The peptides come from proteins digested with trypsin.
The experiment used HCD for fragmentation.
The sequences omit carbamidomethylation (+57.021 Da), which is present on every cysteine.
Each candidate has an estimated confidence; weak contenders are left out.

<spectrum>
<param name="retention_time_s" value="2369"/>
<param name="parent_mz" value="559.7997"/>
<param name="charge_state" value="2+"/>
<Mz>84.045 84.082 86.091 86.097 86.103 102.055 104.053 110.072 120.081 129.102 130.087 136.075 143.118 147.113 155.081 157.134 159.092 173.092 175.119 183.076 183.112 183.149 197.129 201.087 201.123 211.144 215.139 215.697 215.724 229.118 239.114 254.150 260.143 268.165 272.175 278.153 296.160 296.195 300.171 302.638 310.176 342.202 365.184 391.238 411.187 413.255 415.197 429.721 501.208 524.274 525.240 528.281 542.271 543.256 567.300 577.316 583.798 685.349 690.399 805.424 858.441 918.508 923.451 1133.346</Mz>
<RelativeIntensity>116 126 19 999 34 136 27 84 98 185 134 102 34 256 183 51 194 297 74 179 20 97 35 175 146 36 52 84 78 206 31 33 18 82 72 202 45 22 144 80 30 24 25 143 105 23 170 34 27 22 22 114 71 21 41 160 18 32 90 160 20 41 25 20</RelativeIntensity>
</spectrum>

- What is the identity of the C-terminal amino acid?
  That is lysine (K).

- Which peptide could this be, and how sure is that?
  EAIDIWLMK (prob. 99%)

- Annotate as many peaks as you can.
  84.045 → imm(E-H2O)
84.082 → imm(K-NH3)
86.097 → imm(L/I)
102.055 → a1
104.053 → imm(M)
129.102 → y1-H2O
130.087 → y1-NH3
147.113 → y1
159.092 → imm(W)
173.092 → a2
183.076 → b2-H2O
201.087 → b2
201.123 → int ID-CO
229.118 → int ID
260.143 → y2-H2O
272.175 → int IW-CO
278.153 → y2
296.160 → b3-H2O
300.171 → int IW
342.202 → int IDI
391.238 → y3
411.187 → b4-H2O
413.255 → int IWL
415.197 → int DIW
524.274 → b5-H2O
528.281 → int IDIW
577.316 → y4
690.399 → y5
805.424 → y6
918.508 → y7

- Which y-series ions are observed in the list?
  y1, y2, y3, y4, y5, y6 and y7.